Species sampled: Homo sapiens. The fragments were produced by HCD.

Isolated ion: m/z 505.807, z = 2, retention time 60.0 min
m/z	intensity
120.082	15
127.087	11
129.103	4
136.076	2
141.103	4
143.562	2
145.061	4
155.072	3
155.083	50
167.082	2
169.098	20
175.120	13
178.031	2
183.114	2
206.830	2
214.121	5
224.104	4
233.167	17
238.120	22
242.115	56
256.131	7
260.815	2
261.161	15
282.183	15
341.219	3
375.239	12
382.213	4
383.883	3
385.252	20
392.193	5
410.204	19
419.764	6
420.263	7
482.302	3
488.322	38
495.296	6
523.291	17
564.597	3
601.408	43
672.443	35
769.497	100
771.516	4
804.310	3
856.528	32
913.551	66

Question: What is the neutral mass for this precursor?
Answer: With 1.00728 as the proton mass, (m/z − 1.00728) × 2 = 1009.599 Da.

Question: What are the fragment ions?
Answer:
mz,ion
175.120,y1 +R
375.239,y3 +SI
488.322,y4 +I
601.408,y5 +I
672.443,y6 +A
769.497,y7 +P
385.252,y7++
856.528,y8 +S
913.551,y9 +G
155.083,b2 +PG
242.115,b3 +S
410.204,b5 +PA
523.291,b6 +I
419.764,y8-H2O++
224.104,b3-H2O
392.193,b5-H2O
127.087,a2
214.121,a3
382.213,a5
495.296,a6
141.103,internal-PA-CO
145.061,internal-GS
169.098,internal-PA
238.120,internal-SPA-H2O
256.131,internal-SPA
282.183,internal-PAI
482.302,internal-PAIIS
420.263,y8-H2O++ 13C

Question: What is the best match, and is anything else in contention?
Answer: PGSPAIISIR
P(correct): 99%

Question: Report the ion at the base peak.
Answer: m/z 769.497, ion y7, the last 7 residues (PAIISIR), charge 1+.

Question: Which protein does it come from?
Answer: Protocadherin alpha-C1 (PCDHAC1, Q9H158), residues 904 to 913; the same sequence is also encoded elsewhere (other genes: 14).

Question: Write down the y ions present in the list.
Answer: y1, y3, y4, y5, y6, y7, y8 and y9.